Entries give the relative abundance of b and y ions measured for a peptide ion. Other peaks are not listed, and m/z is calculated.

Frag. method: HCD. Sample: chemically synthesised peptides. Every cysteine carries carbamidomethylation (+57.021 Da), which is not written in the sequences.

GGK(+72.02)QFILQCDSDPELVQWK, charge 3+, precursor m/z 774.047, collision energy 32
115.05 4 b_2
147.11 27 y_1
167.10 1 y_2 2+
315.17 59 b_3
333.19 32 y_2
352.19 3 b_6 2+
408.73 1 b_7 2+
450.25 51 y_7 2+
461.25 37 y_3
507.77 2 y_8 2+
551.28 3 y_9 2+
552.78 3 b_9 2+
560.32 33 y_4
590.29 32 b_5
608.80 1 y_10 2+
673.40 19 y_5
703.38 29 b_6
802.45 12 y_6
816.46 18 b_7
880.91 1 b_15 2+
899.50 100 y_7
930.45 1 b_16 2+
944.52 1 b_8
1014.53 11 y_8
1101.56 15 y_9
1104.55 1 b_9
1132.06 2 y_18 2+
1216.58 8 y_10
1219.58 1 b_10

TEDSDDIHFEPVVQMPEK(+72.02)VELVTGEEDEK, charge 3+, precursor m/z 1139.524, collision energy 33
147.11 23 y_1
231.10 38 b_2
276.16 22 y_2
520.22 13 y_4
643.76 19 b_11 2+
663.21 13 b_6
706.29 47 y_6
807.34 100 y_7
837.41 43 y_14 2+
906.41 55 y_8
913.35 48 b_8
1019.49 43 y_9
1060.42 39 b_9
1148.53 65 y_10
1189.46 89 b_10
1247.60 43 y_11
1385.59 58 b_12
1484.65 25 b_13
1612.71 29 b_14
1673.81 64 y_14
1743.75 25 b_15

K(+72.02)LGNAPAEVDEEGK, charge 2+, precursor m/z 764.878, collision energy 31
147.11 13 y_1
204.13 19 y_2
314.21 27 b_2
333.18 4 y_3
371.23 20 b_3
403.18 1 y_7 2+
462.22 15 y_4
485.27 12 b_4
487.23 2 y_9 2+
534.27 1 b_10 2+
556.31 36 b_5
577.25 18 y_5
608.28 1 y_12 2+
676.31 18 y_6
724.40 1 b_7
805.36 14 y_7
853.44 1 b_8
876.39 7 y_8
952.51 1 b_9
973.45 100 y_9
1044.48 23 y_10
1067.54 1 b_10
1158.53 8 y_11
1215.55 62 y_12
1328.63 10 y_13

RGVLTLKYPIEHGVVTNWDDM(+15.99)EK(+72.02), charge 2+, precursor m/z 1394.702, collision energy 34
348.18 84 y_2
495.21 100 y_3
610.24 67 y_4
725.27 37 y_5
911.35 44 y_6
1126.44 88 y_8
1225.50 33 y_9

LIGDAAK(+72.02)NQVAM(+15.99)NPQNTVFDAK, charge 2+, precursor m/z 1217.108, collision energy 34
147.11 25 y_1
218.15 67 y_2
227.18 8 b_2
333.18 42 y_3
399.22 23 b_4
470.26 15 b_5
480.25 100 y_4
541.30 7 b_6
579.31 33 y_5
680.36 38 y_6
794.40 25 y_7
983.52 8 b_9
1108.54 15 b_20 2+

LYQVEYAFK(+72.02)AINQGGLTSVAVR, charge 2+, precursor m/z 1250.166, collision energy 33
175.12 32 y_1
274.19 10 y_2
277.15 18 b_2
345.22 31 y_3
405.21 54 b_3
444.29 8 y_4
504.28 11 b_4
531.32 18 y_5
632.37 17 y_6
633.32 7 b_5
745.46 5 y_7
796.39 4 b_6
802.48 17 y_8
859.50 49 y_9
867.42 8 b_7
987.56 22 y_10
1014.49 3 b_8
1101.60 83 y_11
1214.69 54 y_12
1285.72 100 y_13
1485.84 52 y_14
1632.91 52 y_15
1703.94 33 y_16
1867.01 13 y_17
1996.05 8 y_18

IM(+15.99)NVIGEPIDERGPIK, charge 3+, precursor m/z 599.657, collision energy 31
147.11 100 y_1
260.20 2 y_2
261.13 70 b_2
350.21 17 y_6 2+
375.17 17 b_3
414.27 5 y_4
474.24 24 b_4
512.79 62 y_9 2+
570.37 5 y_5
587.32 17 b_5
605.82 33 y_11 2+
644.34 1 b_6
662.37 86 y_12 2+
692.35 2 b_12 2+
699.41 16 y_6
711.90 12 y_13 2+
720.86 9 b_13 2+
768.92 30 y_14 2+
773.39 20 b_7
814.44 35 y_7
842.44 45 y_15 2+
927.53 17 y_8
1024.58 64 y_9
1210.64 25 y_11
1323.73 10 y_12

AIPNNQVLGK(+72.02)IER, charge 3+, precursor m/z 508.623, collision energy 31
175.12 29 y_1
185.13 41 b_2
282.18 4 b_3
304.16 14 y_2
309.18 3 y_4 2+
337.70 7 y_5 2+
394.24 10 y_6 2+
417.25 32 y_3
507.80 1 y_8 2+
617.36 15 y_4
621.84 2 y_10 2+
638.33 9 b_6
670.37 37 y_11 2+
674.38 100 y_5
675.37 36 b_12 2+
737.39 5 b_7
787.47 55 y_6
850.48 1 b_8
886.54 13 y_7
907.50 1 b_9
1128.64 6 y_9
1242.68 3 y_10

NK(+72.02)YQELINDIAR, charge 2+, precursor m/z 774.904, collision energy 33
175.12 10 y_1
246.16 7 y_2
315.17 82 b_2
359.24 19 y_3
474.27 6 y_4
478.23 22 b_3
588.31 21 y_5
606.29 2 b_4
701.39 25 y_6
735.33 4 b_5
814.48 34 y_7
848.41 2 b_6
943.52 40 y_8
1071.58 56 y_9
1234.64 100 y_10

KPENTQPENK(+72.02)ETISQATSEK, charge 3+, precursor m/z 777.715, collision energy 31
147.11 47 y_1
276.16 21 y_2
355.20 34 b_3
363.19 35 y_3
375.69 8 y_7 2+
432.23 2 y_8 2+
464.24 24 y_4
469.24 8 b_4
482.75 3 y_9 2+
535.27 25 y_5
547.27 13 y_10 2+
570.29 22 b_5
619.80 14 b_10 2+
647.33 14 y_11 2+
663.33 51 y_6
684.33 6 b_11 2+
698.35 92 b_6
750.36 100 y_7
768.87 46 y_13 2+
817.40 40 y_14 2+
863.45 34 y_8
924.44 18 b_8
934.46 5 b_16 2+
964.49 63 y_9
1038.49 21 b_9
1093.54 31 y_10
1293.65 1 y_11
1367.64 8 b_11
1407.70 11 y_12
1468.69 5 b_12

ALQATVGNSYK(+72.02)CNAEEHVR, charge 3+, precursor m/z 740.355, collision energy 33
175.12 60 y_1
185.13 49 b_2
274.19 27 y_2
313.19 57 b_3
370.69 2 y_6 2+
384.22 18 b_4
411.25 50 y_3
485.27 6 b_5
540.29 51 y_4
669.33 100 y_5
732.83 2 y_11 2+
740.37 72 y_6
818.36 15 y_13 2+
854.41 72 y_7
904.91 6 b_16 2+
973.44 10 b_17 2+
1635.72 9 y_13